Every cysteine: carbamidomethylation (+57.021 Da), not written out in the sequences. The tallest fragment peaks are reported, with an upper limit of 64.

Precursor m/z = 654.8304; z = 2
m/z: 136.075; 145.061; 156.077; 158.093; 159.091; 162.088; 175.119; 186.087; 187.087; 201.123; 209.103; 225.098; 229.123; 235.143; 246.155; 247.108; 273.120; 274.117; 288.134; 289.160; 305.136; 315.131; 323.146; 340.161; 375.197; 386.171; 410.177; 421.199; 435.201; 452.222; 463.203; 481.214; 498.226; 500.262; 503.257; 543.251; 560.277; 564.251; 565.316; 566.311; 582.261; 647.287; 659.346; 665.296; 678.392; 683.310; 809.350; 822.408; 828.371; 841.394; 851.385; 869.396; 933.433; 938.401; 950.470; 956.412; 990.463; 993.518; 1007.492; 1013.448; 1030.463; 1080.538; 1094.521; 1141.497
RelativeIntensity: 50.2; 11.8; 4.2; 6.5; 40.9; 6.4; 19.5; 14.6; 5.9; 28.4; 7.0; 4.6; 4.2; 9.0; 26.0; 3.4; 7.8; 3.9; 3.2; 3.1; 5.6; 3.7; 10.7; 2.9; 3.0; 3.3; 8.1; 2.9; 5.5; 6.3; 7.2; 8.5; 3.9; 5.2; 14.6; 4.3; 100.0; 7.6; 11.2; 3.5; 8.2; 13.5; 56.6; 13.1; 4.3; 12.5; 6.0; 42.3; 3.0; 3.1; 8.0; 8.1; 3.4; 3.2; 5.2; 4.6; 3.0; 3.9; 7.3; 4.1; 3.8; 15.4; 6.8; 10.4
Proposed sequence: DISSNNIIYNR [0.99]
Modifications: none | Molecular formula: C55H89N17O20 | Error: -0.6 ppm | Share of listed intensity explained: 21% | Bond coverage: 7 of 10 | Precursor neutral mass: 1307.646 Da
Assignments:
  175.119 y1
  289.160 y2
  452.222 y3
  565.316 y4
  678.392 y5
  993.518 y8
  1080.538 y9
  158.093 y1-NH3
  435.201 y3-NH3
  201.123 a2
  136.075 imm(Y)

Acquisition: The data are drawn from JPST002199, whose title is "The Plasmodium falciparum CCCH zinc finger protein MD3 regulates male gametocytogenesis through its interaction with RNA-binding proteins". The sample: organism: Plasmodium falciparum. Protein cleavage by trypsin. Fragmented by HCD.